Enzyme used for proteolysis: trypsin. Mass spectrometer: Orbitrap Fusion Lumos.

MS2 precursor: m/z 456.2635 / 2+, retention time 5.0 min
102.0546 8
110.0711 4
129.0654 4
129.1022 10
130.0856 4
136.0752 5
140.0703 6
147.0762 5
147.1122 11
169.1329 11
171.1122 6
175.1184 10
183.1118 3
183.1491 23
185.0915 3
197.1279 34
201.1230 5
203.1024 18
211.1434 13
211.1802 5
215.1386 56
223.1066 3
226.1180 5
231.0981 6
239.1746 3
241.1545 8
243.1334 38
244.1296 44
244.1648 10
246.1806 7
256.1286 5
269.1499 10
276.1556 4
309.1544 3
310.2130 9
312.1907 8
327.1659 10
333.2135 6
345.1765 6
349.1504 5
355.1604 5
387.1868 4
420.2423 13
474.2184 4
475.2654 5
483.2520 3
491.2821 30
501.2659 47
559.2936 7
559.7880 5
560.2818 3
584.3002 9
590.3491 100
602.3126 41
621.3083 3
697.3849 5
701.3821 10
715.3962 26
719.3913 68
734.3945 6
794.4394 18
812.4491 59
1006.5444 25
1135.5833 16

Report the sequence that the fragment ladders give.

The neutral mass calculated from the precursor m/z 456.2635 and charge 2+ is 910.512 Da.

The y ions, taken from the C-terminus, build up from water plus a proton (19.018):
y1 147.1122: +128.0944 = K
y2 276.1556: +129.0434 = E
y4 501.2659: +225.1103 = a gap (could be P + Q, in either order)
y5 602.3126: +101.0467 = T
y6 715.3962: +113.0836 = L/I
y7 812.4491: +97.0529 = P
Spacing between the final y ion and MH+: 99.07 = V

b ladder, read from the N-terminal end, beginning with a proton (1.007):
b2 197.1279: +196.1206 = a gap (could be P + V, in either order)
b3 310.2130: +113.0851 = L/I

These singly charged ions give only part of the sequence: VPLT[225.1103 Da]EK. Any L could be I.

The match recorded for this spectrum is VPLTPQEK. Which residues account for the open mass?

PQ accounts for the 225.1103 gap (calc. 225.111).
Calculated mass 910.512 Da; observed 910.512 Da.

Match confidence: high, 99%
Marked peaks:
y7	812.4491
y4	501.2659
y5	602.3126
b2	197.1279
y6	715.3962
y7-H2O	794.4394
a2	169.1329
y1	147.1122
y1-H2O	129.1022
int(TPQ)	327.1659
y5-H2O	584.3002
b3	310.2130
int(PLT)	312.1907
imm(E)	102.0546
int(PQE)	355.1604
y6-H2O	697.3849
y1-NH3	130.0856
y2	276.1556
y3-NH3	387.1868
int(TPQ-H2O)	309.1544
y4-H2O	483.2520